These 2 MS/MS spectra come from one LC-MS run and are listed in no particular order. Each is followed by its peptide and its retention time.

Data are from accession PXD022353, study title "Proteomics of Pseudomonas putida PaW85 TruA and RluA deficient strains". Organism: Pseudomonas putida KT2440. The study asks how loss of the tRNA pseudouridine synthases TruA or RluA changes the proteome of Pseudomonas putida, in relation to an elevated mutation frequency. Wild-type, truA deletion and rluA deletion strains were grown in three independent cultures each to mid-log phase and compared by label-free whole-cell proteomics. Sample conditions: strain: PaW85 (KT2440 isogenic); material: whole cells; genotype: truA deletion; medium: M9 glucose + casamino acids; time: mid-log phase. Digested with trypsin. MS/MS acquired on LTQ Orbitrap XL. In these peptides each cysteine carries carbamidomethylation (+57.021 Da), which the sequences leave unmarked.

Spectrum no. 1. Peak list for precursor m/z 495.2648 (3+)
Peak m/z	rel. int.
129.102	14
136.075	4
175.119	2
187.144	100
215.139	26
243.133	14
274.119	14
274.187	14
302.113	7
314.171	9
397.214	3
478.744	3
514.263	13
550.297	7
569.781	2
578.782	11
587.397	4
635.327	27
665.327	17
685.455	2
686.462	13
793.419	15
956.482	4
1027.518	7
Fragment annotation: y1 175.119 | y2 274.187 | y4 550.297 | y5 665.327 | y6 793.419 | y6^2+ 397.214 | y7 956.482 | y7^2+ 478.744 | y8 1027.518 | y8^2+ 514.263 | y9^2+ 578.782 | y10^2+ 635.327 | b2 215.139 | y9-18^2+ 569.781 | a2 187.144 | internal LE 243.133 | internal LEA 314.171 | immonium Y 136.075
Matches:
- TILEAYKDFEVR, 99%
RT (min): 160.1

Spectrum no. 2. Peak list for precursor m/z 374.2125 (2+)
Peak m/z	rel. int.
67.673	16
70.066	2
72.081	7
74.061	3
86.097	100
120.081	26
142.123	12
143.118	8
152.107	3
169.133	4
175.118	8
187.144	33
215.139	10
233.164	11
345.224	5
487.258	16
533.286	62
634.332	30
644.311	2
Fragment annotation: y1 175.118 | y3 345.224 | y5 533.286 | y6 634.332 | b2 215.139 | a2 187.144 | immonium V 72.081 | immonium T 74.061 | immonium L/I 86.097
Matches:
- LTGMAVR, 95%
RT (min): 55.5